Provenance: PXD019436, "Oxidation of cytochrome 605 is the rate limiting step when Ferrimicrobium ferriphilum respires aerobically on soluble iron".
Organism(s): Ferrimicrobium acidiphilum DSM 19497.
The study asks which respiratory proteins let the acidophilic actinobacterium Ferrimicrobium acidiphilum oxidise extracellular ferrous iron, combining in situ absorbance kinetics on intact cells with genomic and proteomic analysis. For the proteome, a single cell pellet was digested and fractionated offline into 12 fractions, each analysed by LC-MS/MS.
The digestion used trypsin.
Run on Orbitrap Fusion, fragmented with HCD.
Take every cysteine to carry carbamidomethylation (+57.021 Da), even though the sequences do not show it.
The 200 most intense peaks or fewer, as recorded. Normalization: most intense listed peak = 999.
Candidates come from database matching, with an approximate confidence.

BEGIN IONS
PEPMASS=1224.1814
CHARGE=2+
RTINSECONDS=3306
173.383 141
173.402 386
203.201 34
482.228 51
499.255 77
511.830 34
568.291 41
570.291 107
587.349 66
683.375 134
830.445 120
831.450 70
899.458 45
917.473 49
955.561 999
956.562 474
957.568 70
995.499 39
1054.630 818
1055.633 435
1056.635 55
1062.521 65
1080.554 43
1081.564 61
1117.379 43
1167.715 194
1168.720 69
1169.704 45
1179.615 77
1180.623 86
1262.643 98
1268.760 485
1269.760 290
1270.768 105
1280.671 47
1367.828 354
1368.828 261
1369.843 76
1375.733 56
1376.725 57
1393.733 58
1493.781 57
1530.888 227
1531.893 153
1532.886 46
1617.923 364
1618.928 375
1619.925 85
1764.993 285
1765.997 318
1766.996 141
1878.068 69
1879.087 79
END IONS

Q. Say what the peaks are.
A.
m/z 955.561: y9
m/z 1054.630: y10
m/z 1268.760: y12
m/z 956.562: y9 13C
m/z 1055.633: y10 13C
m/z 1618.928: y15 13C
m/z 1617.923: y15
m/z 1367.828: y13
m/z 1765.997: y16 13C
m/z 1269.760: y12 13C
m/z 1764.993: y16
m/z 1368.828: y13 13C
m/z 1530.888: y14
m/z 1167.715: y11
m/z 1531.893: y14 13C
m/z 1766.996: y16 13C2
m/z 683.375: b7
m/z 830.445: b8
m/z 570.291: b6
m/z 1270.768: y12 13C2
m/z 1262.643: b12-H2O
m/z 1180.623: b11 13C
m/z 1619.925: y15 13C2
m/z 1879.087: y17 13C
m/z 1179.615: b11
m/z 499.255: b5
m/z 1369.843: y13 13C2
m/z 831.450: b8 13C
m/z 957.568: y9 13C2
m/z 1168.720: y11 13C
m/z 1878.068: y17
m/z 587.349: y5
m/z 1062.521: b10-H2O
m/z 1393.733: b13
m/z 1376.725: b13-NH3
m/z 1375.733: b13-H2O
m/z 1056.635: y10 13C2
m/z 482.228: b5-NH3
m/z 917.473: b9
m/z 1280.671: b12
m/z 1532.886: y14 13C2
m/z 899.458: b9-H2O
m/z 1080.554: b10

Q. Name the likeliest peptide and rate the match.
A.
1. AIAQDALFSYVTIVPSAIGELIR - 99%

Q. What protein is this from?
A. DsrE/DsrF-like family protein (FEAC_02130, A0A0D8FXH7), residues 88 to 110.

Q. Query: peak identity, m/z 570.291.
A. m/z 570.291, ion b6, the first 6 residues (AIAQDA), charge 1+.